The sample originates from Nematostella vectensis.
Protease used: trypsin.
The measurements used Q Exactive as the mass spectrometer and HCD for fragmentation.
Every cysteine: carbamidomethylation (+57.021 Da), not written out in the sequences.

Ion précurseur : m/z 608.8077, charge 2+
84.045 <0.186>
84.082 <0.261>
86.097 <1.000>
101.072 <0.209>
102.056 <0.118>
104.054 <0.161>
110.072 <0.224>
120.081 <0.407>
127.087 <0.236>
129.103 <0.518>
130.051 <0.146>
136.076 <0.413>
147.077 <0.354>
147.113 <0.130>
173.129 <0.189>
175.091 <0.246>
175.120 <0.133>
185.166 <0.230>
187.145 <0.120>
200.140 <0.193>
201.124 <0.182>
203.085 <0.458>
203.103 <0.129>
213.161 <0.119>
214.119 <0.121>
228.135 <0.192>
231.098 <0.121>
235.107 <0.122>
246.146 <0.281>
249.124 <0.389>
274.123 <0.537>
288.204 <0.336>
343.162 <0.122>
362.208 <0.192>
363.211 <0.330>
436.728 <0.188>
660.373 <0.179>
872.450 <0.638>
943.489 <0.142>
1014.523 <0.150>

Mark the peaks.
- y1, 175.120
- y2, 288.204
- y6, 660.373
- y8, 872.450
- y8^2, 436.728
- y9, 943.489
- y10, 1014.523
- b2, 203.085
- b3, 274.123
- a2, 175.091
- imm(L/I), 86.097
- imm(M), 104.054

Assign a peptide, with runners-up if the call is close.
AMAAPDSGLDIR
Confidence in the match: 99%

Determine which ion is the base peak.
m/z 86.097 is labelled imm(L/I), which refers to the immonium ion of leucine or isoleucine.